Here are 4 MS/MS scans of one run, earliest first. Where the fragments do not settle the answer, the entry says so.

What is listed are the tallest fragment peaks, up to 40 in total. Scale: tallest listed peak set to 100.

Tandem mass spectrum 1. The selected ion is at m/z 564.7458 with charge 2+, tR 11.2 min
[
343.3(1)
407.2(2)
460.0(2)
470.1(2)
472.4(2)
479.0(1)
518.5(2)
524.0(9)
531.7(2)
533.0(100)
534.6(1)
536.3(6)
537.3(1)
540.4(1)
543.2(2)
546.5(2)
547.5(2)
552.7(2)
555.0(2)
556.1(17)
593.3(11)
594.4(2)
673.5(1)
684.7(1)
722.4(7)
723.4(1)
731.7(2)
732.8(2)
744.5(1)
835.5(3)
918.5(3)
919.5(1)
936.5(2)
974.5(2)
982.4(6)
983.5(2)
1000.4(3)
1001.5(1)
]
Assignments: precursor-18^2 (556.1), b6 (593.3), b7 (722.4), b9 (982.4), y4 (536.3), b8 (835.5), y3 (407.2), y8 (974.5), b9 M+1 (983.5), b6 M+1 (594.4), y4 M+1 (537.3), b7 M+1 (723.4)
First choice: GPTEADELM[Oxidation]K plus a sodium ion in place of a proton (+21.982 Da), site not determined, strong

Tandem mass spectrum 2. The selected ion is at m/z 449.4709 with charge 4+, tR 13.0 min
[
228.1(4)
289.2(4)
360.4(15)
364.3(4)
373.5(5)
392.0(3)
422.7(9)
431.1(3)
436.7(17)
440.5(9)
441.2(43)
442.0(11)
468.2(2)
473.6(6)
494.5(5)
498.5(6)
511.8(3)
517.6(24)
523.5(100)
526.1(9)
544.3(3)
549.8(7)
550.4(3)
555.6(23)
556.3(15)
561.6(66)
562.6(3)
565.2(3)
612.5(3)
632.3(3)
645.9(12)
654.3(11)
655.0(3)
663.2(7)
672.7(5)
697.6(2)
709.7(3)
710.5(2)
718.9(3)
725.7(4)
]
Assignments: -
First choice: no confident match

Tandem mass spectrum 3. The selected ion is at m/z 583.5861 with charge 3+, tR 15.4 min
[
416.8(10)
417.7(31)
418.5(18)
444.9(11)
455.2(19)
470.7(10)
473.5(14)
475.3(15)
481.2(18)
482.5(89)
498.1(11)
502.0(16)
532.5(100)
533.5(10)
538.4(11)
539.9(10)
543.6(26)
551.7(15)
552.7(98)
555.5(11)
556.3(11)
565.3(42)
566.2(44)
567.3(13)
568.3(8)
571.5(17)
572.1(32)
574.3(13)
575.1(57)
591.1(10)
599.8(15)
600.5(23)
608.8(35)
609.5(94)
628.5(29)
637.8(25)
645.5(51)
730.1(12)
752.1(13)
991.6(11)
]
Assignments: y4 (532.5), b9^2 (552.7), b10^2 (609.5), y5 (645.5), b5-17 (565.3), b11^2 (637.8), b10-18^2 (600.5), y3 (475.3), y4 M+1 (533.5)
First choice: N[Deamidated]IHESC[Carbamidomethyl]M[Oxidation]SQIGWNR, very weak / NIHESC[Carbamidomethyl]M[Oxidation]SQ[Deamidated]IGWNR, very weak
Localization is not certain.

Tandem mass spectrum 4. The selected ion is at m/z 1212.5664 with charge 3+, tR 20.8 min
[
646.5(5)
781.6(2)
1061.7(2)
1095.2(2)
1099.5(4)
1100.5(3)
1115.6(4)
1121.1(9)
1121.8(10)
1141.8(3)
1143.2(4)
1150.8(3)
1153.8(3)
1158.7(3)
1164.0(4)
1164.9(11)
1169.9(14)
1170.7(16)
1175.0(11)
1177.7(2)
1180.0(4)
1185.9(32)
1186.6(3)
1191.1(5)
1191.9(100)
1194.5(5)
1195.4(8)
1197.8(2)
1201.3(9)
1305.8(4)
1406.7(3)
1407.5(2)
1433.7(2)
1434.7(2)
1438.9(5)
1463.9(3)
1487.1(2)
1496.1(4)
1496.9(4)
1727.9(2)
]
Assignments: b20^2 (1185.9), b29^3 (1121.1), y5 (646.5), b19^2 (1150.8), y13 (1433.7)
First choice: DVM[Oxidation]QNHLLQM[Dioxidation]LC[Carbamidomethyl]LVAMEKPASTNSDDVRDEK, very weak / DVM[Oxidation]QNHLLQMLC[Carbamidomethyl]LVAM[Dioxidation]EKPASTNSDDVRDEK, very weak / DVMQNHLLQM[Oxidation]LC[Carbamidomethyl]LVAM[Dioxidation]EKPASTNSDDVRDEK, very weak
Localization is not certain.

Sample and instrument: The sample was sourced from Homo sapiens. The sample: strain: HEK293T; material: Flag-immunopurified G6PD from cells; genotype: G6PD site-specific acetyl-lysine K386; extract: in-gel trypsin digest of G6PD band. Peptides were generated by digestion with trypsin. Precursors were fragmented using CID; instrument: LTQ Orbitrap. The fragment scans are low resolution (about ±0.5 m/z).